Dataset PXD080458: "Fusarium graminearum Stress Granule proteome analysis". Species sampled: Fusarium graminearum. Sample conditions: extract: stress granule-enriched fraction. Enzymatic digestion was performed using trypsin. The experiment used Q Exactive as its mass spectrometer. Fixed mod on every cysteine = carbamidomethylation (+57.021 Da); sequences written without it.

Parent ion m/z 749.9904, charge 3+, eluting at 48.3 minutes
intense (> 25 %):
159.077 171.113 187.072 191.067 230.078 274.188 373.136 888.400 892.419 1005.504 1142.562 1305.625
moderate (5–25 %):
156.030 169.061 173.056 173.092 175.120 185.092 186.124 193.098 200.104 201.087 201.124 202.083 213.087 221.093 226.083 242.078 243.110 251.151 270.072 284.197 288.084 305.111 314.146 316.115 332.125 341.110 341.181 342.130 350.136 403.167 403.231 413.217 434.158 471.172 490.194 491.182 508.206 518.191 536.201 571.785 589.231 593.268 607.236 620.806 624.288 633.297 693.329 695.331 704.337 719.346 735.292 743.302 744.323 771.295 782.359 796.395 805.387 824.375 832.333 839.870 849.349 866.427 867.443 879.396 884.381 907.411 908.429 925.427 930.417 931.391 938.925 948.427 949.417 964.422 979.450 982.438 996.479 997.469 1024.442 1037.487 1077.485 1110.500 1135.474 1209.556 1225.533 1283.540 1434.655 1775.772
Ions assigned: 159.077 [a2]; 169.061 [b2-H2O]; 173.056 [y2-H2O]; 187.072 [b2]; 191.067 [y2]; 288.084 [y3-NH3]; 305.111 [y3]; 314.146 [int. AQN]; 316.115 [b3]; 332.125 [int. EGY-H2O]; 350.136 [int. EGY]; 373.136 [b4]; 413.217 [int. AQNV]; 508.206 [a5]; 518.191 [b5-H2O]; 536.201 [b5]; 589.231 [b6-H2O]; 607.236 [b6]; 735.292 [b7]; 744.323 [precursor-NH3³⁺]; 849.349 [b8]; 931.391 [b9-NH3]; 1024.442 [y10-NH3]; 1283.540 [y12-NH3]
Sequences that fit:
- DAEGYAQNVMQNLHAETANDG, 99%
Elemental formula: C91H138N28O37S
Monoisotopic mass: 2246.9498 Da
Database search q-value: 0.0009
Neutral mass: 2246.949 Da